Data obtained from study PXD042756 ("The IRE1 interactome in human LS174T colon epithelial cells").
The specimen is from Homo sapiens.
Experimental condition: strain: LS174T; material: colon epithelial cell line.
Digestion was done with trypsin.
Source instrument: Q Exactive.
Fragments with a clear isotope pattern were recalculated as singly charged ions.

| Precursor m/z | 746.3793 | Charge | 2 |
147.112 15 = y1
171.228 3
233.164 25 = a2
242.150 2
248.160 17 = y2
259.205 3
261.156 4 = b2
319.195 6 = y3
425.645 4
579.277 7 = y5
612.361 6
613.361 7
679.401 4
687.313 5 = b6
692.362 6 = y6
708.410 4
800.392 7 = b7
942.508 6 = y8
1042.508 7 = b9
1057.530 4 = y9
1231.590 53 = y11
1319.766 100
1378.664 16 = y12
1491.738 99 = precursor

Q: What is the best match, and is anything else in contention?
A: LFSSDHLIEMATK, very strong, 99%

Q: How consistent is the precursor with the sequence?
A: With a calculated m/z of 746.3792, the error comes to +0.1 ppm.